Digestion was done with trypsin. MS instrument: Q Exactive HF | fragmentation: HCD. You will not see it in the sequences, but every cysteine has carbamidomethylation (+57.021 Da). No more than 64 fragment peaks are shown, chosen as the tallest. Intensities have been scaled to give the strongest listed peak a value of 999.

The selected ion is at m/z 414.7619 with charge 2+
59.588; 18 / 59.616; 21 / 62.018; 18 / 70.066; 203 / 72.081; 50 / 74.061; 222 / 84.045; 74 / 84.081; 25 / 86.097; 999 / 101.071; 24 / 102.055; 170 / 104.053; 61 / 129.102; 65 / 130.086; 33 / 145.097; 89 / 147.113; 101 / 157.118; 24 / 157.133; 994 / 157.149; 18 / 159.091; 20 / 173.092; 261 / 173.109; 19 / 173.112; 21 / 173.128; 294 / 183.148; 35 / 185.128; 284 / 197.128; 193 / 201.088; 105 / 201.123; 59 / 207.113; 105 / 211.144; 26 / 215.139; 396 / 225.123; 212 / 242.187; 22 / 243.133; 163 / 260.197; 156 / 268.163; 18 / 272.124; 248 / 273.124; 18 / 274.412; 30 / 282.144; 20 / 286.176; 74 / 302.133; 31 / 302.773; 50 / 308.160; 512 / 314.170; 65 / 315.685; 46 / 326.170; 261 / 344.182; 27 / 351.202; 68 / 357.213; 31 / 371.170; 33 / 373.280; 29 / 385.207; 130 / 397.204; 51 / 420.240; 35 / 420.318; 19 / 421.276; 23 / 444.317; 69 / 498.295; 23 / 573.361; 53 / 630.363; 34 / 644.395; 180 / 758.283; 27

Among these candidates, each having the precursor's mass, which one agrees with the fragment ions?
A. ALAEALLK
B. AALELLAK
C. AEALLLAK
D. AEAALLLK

A, ALAEALLK.

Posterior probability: 0.99
Peak annotations: imm. E-H2O (84.045), imm. K-NH3 (84.081), imm. L/I (86.097), imm. E (102.055), y1-H2O (129.102), y1-NH3 (130.086), y1 (147.113), a2 (157.133), b2 (185.128), y2-H2O (242.187), y2 (260.197), int. AEA (272.124), int. LAE (314.170), a4 (357.213), y3 (373.280), b4 (385.207), y4 (444.317), y5 (573.361), y6 (644.395)